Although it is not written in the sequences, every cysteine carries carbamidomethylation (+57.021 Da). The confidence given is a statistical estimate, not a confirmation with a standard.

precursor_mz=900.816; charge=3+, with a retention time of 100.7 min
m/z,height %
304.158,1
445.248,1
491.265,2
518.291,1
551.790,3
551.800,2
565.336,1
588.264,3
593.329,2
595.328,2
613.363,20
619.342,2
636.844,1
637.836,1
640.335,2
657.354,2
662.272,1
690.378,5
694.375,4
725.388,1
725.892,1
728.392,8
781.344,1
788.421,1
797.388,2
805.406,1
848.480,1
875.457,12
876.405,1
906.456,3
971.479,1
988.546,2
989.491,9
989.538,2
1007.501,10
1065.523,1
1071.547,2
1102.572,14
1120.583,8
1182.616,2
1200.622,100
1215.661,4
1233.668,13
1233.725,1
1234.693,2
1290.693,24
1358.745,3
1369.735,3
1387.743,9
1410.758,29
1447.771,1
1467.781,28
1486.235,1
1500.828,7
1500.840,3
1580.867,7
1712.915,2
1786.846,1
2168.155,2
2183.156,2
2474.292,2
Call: LLSGFTADTTLLGPLPDLFDPIVER
Confidence: very strong
Modified residues: none | Molecular formula: C125H198N28O38 | Theoretical neutral mass: 2699.4422 Da | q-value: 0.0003 | Source protein: Alpha-2-macroglobulin-like (LOC113048781, A0A6P6K2K7) | Residues: 1369-1393
Marked peaks:
y2	304.158
b5	518.291
int PDLFD	588.264
y5	613.363
b6	619.342
y11++	657.354
b7	690.378
y13-H2O++	725.388
y13-H2O++ iso1	725.892
y6	728.392
b8	805.406
y7	875.457
b9	906.456
y8	988.546
b10-H2O	989.491
b10	1007.501
b11-H2O	1102.572
b11	1120.583
y10-H2O	1182.616
y10	1200.622
b12-H2O	1215.661
b12	1233.668
b13	1290.693
b14-H2O	1369.735
b14	1387.743
y12	1410.758
y13	1467.781
b15	1500.828
y14	1580.867
b17	1712.915
y20	2183.156
y23	2474.292

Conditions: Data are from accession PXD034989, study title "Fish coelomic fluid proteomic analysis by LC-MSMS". The proteins had been digested by trypsin. Instrument: timsTOF Pro.